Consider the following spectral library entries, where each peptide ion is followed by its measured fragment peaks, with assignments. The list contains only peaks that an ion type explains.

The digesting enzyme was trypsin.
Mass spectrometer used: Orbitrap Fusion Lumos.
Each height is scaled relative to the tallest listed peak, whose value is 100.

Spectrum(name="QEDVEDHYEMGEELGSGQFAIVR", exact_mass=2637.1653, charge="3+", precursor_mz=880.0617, mzs=[101.0707,102.0548,104.0529,110.0711,136.0754,159.0756,175.1188,187.0711,230.1132,241.0812,257.1610,258.1075,259.0898,274.1870,316.1139,318.1107,355.1227,356.1076,387.2711,455.1768,458.3077,545.1968,605.3766,629.7335,698.2639,733.4330,790.4546,835.3193,836.3063,877.4866,916.5010,917.4960,934.5085,998.3813,999.3718,1016.3938,1047.5919,1127.4222,1128.4088,1145.4452,1176.6379,1259.4464,1315.4821,1316.4760,1362.6945,1444.5293,1462.5336,1493.7339,1573.5745,1574.5505,1622.7739], intensities=[3,8,3,6,4,3,12,6,4,5,3,3,3,7,5,3,4,4,6,2,12,4,18,4,12,6,27,13,11,28,3,4,100,7,10,4,27,19,27,5,12,9,7,10,9,8,4,4,12,4,3], annotation=["a1","imm. E","imm. M","imm. H","imm. Y","internal GE-CO","y1","internal GE","a2","b2-NH3","y2-NH3","b2","internal EE","y2","internal GEE","internal EMG","b3-H2O","b3-NH3","y3","b4-NH3","y4","internal EDHY","y5","b10-H2O²⁺","b6-H2O","y6","y7","b7-H2O","b7-NH3","y8","y9-H2O","y9-H2O isotope","y9","b8-H2O","b8-NH3","b8","y10","b9-H2O","b9-NH3","b9","y11","b10-NH3","b11-H2O","b11-NH3","y13","b12-H2O","b12","y14","b13-H2O","b13-NH3","y15"])
Assignment confidence: 0.99

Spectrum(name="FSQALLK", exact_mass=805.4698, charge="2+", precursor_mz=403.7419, mzs=[101.0709,120.0806,129.1019,130.0862,147.1125,157.1328,185.1281,200.1023,207.1124,216.0972,235.1073,242.1855,260.1963,269.1245,287.1343,313.1880,345.1562,373.2805,400.2187,426.2707,444.3164,555.3492,572.3768,641.3942,642.3847,659.4064], intensities=[3,100,7,5,12,2,2,3,14,7,2,2,13,2,23,7,1,6,10,1,10,8,6,1,2,26], annotation=["imm. Q","imm. F","y1-H2O","y1-NH3","y1","internal AL-CO","internal AL","internal QA","a2","internal SQ","b2","y2-H2O","y2","internal SQA-H2O","internal SQA","internal QAL","b3-H2O","y3","internal SQAL","internal QALL","y4","y5-NH3","y5","y6-H2O","y6-NH3","y6"])
Assignment confidence: 0.99

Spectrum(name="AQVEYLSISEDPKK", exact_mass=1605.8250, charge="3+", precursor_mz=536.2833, mzs=[129.1021,136.0755,147.1120,173.1281,183.0760,183.1129,185.0910,200.1027,201.1230,213.0866,226.1547,229.1176,265.1182,293.1123,299.1719,372.2596,392.1814,487.2891,591.2800,616.3240,703.3599,773.3752,816.4437,903.4788,1016.5604,1179.6216], intensities=[17,27,9,11,31,8,12,60,21,34,35,33,12,10,8,92,21,13,6,8,95,8,33,100,34,28], annotation=["y1-H2O","imm. Y","y1","internal LS-CO","b2-NH3","internal LS-H2O","internal DP-CO","b2","internal LS","internal DP","internal PK","internal VE","internal EY-CO","internal EY","b3","y3","internal VEY","y4","b5","y5","y6","b7-H2O","y7","y8","y9","y10"])
Assignment confidence: 0.99

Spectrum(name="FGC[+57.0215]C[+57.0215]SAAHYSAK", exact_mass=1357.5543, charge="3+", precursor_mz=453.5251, mzs=[110.0711,120.0806,129.1020,130.0858,133.0428,136.0747,147.1127,177.1018,205.0960,218.0591,218.1494,248.0717,305.1812,319.1053,365.1309,367.1724,468.2457,605.3006,676.3392,747.3781,834.4002,994.4422], intensities=[19,100,17,9,16,3,13,8,5,8,6,2,8,3,3,4,11,6,12,5,17,9], annotation=["imm. H","imm. F","y1-H2O","y1-NH3","imm. C(cam)","imm. Y","y1","a2","b2","internal GC[+57.0215]","y2","internal C[+57.0215]S","y3","internal C[+57.0215]SA","b3","internal SAAH","y4","y5","y6","y7","y8","y9"])
Assignment confidence: 0.99

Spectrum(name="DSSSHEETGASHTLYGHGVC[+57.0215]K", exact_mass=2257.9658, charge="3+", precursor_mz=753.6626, mzs=[110.0711,129.1021,130.0858,133.0421,147.1121,175.0704,195.0868,197.1026,225.0974,267.1086,272.0850,289.1321,307.1415,317.1292,406.2096,463.2329,486.1916,496.1748,514.1829,577.2867,586.2858,600.2941,604.2339,643.2319,654.7533,657.3103,665.3146,720.3052,735.3541,772.2744,808.8746,820.3782,864.3919,930.3383,933.4578,1001.3808,1016.4995,1019.9539,1034.5068,1070.4032,1088.4087,1225.4620,1326.5190,1421.5966,1470.6846], intensities=[100,10,9,7,11,17,8,7,15,7,7,10,61,8,8,32,17,10,9,6,7,21,8,23,22,41,7,10,10,15,6,37,8,8,58,29,6,7,59,15,16,20,35,24,23], annotation=["imm. H","y1-H2O","y1-NH3","imm. C(cam)","y1","a2","internal GH","internal SH-CO","internal SH","internal HE","b3-H2O","y2-H2O","y2","internal GVC[+57.0215]","y3","y4","a5","b5-H2O","b5","y10-H2O²⁺","y10²⁺","y5","b12-H2O²⁺","b6","b13-H2O²⁺","y6","y12²⁺","b14²⁺","y14-H2O²⁺","b7","y15²⁺","y7","y16-H2O²⁺","b9","y8","b10","y9-H2O","y19-H2O²⁺","y9","b11-H2O","b11","b12","b13","b14-H2O","y14-NH3"])
Assignment confidence: 0.99